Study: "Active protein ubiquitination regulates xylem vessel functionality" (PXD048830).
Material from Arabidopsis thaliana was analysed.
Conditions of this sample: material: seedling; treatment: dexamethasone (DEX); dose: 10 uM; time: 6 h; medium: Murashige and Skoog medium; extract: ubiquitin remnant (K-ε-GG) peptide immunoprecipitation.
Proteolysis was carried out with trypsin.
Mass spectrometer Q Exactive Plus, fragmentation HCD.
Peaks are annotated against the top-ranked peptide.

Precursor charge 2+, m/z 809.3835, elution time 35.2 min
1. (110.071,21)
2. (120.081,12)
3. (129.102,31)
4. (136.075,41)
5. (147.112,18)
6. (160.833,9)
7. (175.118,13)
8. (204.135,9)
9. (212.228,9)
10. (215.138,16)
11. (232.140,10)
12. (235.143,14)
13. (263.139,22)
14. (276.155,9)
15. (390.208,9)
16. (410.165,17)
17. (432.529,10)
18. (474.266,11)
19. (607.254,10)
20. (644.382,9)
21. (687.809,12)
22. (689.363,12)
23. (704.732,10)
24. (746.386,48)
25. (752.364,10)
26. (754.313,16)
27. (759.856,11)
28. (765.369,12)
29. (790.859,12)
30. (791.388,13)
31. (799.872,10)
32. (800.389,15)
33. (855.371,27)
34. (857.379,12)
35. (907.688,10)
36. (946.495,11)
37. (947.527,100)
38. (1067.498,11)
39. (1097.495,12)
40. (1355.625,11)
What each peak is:
mz,ion
175.12,y1 +R
232.14,y2 +G
390.21,y4 +SA
689.36,y6 +GK[GG]
746.39,y7 +G
946.50,y9 +TV
1355.63,y12 +FDM[Oxidation]
759.86,y13(2+) +Y
263.14,b2 +VY
235.14,a2
800.39,parent-18(2+)
120.08,F immonium
136.08,Y immonium
Suggested sequence: VYFDM[Oxidation]TVGGK[GG]SAGR
Reliability: high
Also possible: none
Precursor error: -5.7 ppm | Matched intensity: 34% | Backbone bonds with an ion: 8 of 13 | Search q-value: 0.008 | Protein match: Peptidyl-prolyl cis-trans isomerase CYP19-1 (CYP19-1, Q38900) | Residues: 7-20 | Measured neutral mass: 1616.752 Da | Order not fixed by the main ion series: F3-M5, T6-V7, G9-K10, S11-A12